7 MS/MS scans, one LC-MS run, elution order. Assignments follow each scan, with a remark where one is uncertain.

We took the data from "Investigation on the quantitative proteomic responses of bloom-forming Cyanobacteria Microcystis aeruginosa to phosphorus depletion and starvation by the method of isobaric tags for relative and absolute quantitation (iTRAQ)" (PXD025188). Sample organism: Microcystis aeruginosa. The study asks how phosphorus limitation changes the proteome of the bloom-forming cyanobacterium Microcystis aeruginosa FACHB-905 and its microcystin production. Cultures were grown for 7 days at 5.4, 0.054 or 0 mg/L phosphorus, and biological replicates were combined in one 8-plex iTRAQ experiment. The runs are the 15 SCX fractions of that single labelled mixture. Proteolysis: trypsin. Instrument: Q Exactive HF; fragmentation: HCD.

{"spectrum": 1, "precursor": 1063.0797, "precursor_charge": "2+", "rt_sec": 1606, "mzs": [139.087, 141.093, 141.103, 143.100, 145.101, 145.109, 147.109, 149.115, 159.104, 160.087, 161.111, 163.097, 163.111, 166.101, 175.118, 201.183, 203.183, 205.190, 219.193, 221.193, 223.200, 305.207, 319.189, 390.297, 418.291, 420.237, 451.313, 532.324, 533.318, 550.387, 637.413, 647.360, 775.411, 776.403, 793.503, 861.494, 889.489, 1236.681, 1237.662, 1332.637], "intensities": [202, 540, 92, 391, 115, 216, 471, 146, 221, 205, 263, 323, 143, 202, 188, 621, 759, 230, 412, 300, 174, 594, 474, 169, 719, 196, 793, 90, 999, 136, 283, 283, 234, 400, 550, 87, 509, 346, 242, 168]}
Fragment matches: 451.313 = y1, 550.387 = y2, 637.413 = y3, 793.503 = y5, 1236.681 = y10, 418.291 = b1, 533.318 = b2, 647.360 = b3, 776.403 = b4, 889.489 = b5, 1332.637 = b10, 390.297 = a1, 861.494 = a5
Sequences that fit:
- [iTRAQ8plex]-LN[Deamidated]NELPGSSN[Deamidated]GVSVK[iTRAQ8plex] (0.90)
- [iTRAQ8plex]-LNN[Deamidated]ELPGSSN[Deamidated]GVSVK[iTRAQ8plex] (0.05)
The site of the modification is ambiguous.
Error: -3.5 ppm
Protein's organism: Microcystis aeruginosa

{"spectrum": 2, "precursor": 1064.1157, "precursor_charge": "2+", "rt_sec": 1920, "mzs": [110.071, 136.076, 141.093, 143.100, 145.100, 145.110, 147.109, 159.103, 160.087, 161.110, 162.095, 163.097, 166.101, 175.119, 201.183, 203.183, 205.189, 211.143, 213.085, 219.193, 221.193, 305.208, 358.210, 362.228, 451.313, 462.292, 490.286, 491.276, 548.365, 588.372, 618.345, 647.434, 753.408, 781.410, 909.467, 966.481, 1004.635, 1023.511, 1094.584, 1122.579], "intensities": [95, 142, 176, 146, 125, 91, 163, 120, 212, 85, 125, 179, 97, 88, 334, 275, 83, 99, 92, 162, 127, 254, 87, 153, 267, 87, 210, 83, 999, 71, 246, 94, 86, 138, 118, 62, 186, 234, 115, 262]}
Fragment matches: 451.313 = y1, 548.365 = y2, 647.434 = y3, 1004.635 = y6, 362.228 = b1, 490.286 = b2, 618.345 = b3, 781.410 = b4, 909.467 = b5, 966.481 = b6, 1023.511 = b7, 1122.579 = b8, 462.292 = a2, 753.408 = a4, 1094.584 = a8, 211.143 = PL internal, 358.210 = PLF internal, 136.076 = imm(Y), 305.208 = whole tag
Sequences that fit:
- [iTRAQ8plex]-GQQYQGGVPLFVPK[iTRAQ8plex] selected as M+1 (0.99)
Protein's organism: Microcystis aeruginosa

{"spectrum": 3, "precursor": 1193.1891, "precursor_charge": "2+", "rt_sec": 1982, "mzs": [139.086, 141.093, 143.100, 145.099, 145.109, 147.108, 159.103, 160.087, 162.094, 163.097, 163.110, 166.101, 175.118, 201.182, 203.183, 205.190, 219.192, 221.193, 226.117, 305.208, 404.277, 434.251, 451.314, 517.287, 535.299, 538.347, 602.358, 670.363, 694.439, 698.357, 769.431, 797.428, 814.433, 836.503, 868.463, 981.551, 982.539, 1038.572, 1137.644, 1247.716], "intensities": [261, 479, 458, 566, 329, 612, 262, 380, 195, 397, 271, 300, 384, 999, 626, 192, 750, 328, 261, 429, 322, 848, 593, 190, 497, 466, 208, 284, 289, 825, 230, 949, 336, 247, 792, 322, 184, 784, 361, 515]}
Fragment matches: 451.314 = y1, 538.347 = y2, 694.439 = y4, 836.503 = y6, 1247.716 = y11, 434.251 = b1, 535.299 = b2, 698.357 = b3, 797.428 = b4, 868.463 = b5, 981.551 = b6, 1038.572 = b7, 1137.644 = b8, 517.287 = b2-H2O, 670.363 = a3, 769.431 = a4, 226.117 = PGA internal, 305.208 = whole tag
Sequences that fit:
- [iTRAQ8plex]-ETYVALGVPGASVAAGVSK[iTRAQ8plex] selected as M+1 (0.99)
Protein's organism: Microcystis aeruginosa

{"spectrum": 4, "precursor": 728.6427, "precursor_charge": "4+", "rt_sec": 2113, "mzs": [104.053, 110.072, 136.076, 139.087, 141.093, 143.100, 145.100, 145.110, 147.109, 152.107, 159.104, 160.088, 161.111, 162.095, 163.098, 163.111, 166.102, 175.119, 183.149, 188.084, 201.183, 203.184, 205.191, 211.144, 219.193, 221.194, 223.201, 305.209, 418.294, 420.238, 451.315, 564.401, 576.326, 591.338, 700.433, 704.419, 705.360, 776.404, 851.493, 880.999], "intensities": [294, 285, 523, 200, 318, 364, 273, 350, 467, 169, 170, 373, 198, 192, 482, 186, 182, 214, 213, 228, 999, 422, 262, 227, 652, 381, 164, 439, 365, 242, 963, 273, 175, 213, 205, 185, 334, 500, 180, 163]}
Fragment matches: 451.315 = y1, 700.433 = y10++, 420.238 = b1, 576.326 = b3, 705.360 = b4, 776.404 = b5, 104.053 = imm(M), 305.209 = whole tag
Sequences that fit:
- [iTRAQ8plex]-DGVEAVGSMGSDTPLAVLSDRPK[iTRAQ8plex] selected as M+2 (0.85)
Protein's organism: Microcystis aeruginosa

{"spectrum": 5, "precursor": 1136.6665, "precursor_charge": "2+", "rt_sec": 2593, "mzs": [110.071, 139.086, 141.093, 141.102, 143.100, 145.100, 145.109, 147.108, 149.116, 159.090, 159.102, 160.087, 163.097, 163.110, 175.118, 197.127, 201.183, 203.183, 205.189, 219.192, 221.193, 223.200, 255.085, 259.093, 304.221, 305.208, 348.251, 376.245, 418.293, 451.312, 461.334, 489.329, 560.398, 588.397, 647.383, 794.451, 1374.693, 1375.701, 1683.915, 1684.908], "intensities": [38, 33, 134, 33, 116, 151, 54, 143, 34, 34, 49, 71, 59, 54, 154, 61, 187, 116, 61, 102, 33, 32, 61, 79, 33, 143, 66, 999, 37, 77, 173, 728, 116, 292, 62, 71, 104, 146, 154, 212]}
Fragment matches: 175.118 = y1, 647.383 = y5, 794.451 = y6, 1374.693 = y11, 376.245 = b1, 489.329 = b2, 588.397 = b3, 348.251 = a1, 461.334 = a2, 560.398 = a3, 197.127 = VP internal, 259.093 = EE internal, 305.208 = whole tag, 1375.701 = y11 iso1
Sequences that fit:
- [iTRAQ8plex]-AIVPVLPPQEEFPYVLR selected as M+1 (0.80)

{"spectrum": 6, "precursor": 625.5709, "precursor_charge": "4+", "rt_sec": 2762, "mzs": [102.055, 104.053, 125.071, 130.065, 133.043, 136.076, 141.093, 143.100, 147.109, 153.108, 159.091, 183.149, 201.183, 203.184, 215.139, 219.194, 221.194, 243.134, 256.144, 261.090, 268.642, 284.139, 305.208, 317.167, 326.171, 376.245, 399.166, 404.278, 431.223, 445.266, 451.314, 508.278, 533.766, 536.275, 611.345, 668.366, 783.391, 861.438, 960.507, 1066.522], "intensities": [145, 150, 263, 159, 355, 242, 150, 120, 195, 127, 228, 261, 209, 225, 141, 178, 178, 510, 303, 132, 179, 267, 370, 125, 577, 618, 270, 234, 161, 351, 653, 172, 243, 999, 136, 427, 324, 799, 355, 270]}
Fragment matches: 451.314 = y1, 611.345 = y2, 668.366 = y3, 783.391 = y4, 1066.522 = y6, 533.766 = y6++, 376.245 = b1, 536.275 = b2, 861.438 = b5, 960.507 = b6, 326.171 = y3-NH3++, 508.278 = a2, 215.139 = LE-CO internal, 243.134 = LE internal, 256.144 = PW-CO internal, 261.090 = EM internal, 284.139 = PW internal, 399.166 = PWD internal, 102.055 = imm(E), 104.053 = imm(M), 133.043 = imm(C(cam)), 159.091 = imm(W), 305.208 = whole tag
Sequences that fit:
- [iTRAQ8plex]-AC[Carbamidomethyl]PLDVLEMVPWDGC[Carbamidomethyl]K[iTRAQ8plex] selected as M+1 (0.99)
Protein's organism: Microcystis aeruginosa

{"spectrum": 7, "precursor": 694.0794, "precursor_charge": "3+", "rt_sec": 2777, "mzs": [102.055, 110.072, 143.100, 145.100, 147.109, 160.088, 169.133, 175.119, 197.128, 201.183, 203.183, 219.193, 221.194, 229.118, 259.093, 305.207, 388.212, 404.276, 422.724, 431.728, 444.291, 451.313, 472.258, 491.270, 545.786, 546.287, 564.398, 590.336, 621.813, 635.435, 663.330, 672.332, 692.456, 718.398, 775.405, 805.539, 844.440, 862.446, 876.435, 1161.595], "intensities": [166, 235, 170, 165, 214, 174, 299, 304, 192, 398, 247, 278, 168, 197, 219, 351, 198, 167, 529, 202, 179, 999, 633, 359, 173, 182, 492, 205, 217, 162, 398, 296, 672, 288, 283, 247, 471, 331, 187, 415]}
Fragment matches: 451.313 = y1, 564.398 = y2, 635.435 = y3, 692.456 = y4, 805.539 = y5, 491.270 = b2, 590.336 = b3, 718.398 = b4, 862.446 = b6, 1161.595 = b9, 844.440 = b6-H2O, 102.055 = imm(E)
Sequences that fit:
- [iTRAQ8plex]-ADVQGSVEAILGALK[iTRAQ8plex] selected as M+1 (0.99)
Protein's organism: Microcystis aeruginosa